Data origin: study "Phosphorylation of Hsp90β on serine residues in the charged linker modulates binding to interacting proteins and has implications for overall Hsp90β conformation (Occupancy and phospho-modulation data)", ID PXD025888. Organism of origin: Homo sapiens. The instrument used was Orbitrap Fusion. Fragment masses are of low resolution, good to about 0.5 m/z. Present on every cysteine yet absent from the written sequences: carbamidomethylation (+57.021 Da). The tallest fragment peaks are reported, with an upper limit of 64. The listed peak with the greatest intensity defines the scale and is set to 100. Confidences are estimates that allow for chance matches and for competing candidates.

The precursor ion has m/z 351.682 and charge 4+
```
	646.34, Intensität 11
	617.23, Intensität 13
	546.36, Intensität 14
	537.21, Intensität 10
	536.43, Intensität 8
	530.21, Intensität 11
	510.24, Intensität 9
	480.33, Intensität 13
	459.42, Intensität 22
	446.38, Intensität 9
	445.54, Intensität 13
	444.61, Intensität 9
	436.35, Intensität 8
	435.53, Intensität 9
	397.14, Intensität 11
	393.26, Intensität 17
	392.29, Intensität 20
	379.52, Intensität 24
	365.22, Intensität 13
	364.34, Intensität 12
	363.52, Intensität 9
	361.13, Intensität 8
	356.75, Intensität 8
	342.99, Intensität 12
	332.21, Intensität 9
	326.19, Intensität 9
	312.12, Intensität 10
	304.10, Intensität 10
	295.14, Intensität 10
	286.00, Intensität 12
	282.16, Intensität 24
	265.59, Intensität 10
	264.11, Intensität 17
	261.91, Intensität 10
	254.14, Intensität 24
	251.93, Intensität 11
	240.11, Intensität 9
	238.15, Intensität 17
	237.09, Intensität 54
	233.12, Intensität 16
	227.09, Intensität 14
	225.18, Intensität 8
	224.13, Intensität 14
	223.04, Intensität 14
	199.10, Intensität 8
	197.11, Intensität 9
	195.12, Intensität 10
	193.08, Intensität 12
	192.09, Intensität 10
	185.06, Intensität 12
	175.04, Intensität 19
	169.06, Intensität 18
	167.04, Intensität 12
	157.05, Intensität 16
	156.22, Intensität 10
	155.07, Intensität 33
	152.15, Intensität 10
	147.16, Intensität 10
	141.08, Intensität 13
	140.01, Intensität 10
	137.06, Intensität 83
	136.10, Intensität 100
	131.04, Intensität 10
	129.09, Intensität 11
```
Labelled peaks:
y1 +K[Label:13C(6)15N(2)] 155.07
y2 +V 254.14
y4 +PE 480.33
y5 +R[Label:13C(6)15N(4)] 646.34
y6(2+) +H 392.29
b3 +M[Oxidation]IA 332.21
y2-NH3 237.09
a2 233.12
a3 304.10
Possible identities:
#1 M[Oxidation]IASDSHR[Label:13C(6)15N(4)]PEVK[Label:13C(6)15N(2)] - 0.99
Modified residues: oxidation on M1, a heavy SILAC label on R8 and a heavy SILAC label on K12; Explained intensity: 19%